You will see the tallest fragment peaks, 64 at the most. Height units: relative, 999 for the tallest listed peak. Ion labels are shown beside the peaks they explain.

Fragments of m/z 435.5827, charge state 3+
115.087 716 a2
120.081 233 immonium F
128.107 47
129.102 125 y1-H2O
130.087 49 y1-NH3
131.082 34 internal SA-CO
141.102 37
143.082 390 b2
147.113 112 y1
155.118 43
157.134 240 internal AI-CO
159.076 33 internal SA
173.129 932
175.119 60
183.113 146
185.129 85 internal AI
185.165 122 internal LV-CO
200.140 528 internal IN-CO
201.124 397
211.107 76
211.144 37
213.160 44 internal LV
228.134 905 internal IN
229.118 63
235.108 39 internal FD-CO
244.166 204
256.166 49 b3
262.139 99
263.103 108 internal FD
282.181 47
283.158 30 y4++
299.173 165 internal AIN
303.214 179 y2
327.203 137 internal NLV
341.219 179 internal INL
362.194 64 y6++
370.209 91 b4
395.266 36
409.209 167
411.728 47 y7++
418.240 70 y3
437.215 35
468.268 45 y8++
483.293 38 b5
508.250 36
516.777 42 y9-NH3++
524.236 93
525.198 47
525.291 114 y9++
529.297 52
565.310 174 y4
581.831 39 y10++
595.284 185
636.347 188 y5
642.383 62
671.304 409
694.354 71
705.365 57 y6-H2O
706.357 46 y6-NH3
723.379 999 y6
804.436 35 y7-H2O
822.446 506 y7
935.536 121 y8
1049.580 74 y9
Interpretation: AAINLVSAFDRK, very high
Chemical formula: C58H97N17O17
Theoretical neutral mass: 1303.7248 Da
Intensity explained: 68%
Protein match: Aspartyl/glutamyl-tRNA(Asn/Gln) amidotransferase subunit B (gatB, A1B3C9)
Position in protein: 87-98
Organism: Paracoccus denitrificans
Observed mass: 1303.726 Da

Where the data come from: Taxon: Paracoccus denitrificans PD1222. Sample conditions: strain: PD1222; material: cells; time: mid-exponential phase; extract: SDS lysate, tryptic peptides (SP3). Protease for the digest: trypsin. The experiment used Q Exactive as its mass spectrometer.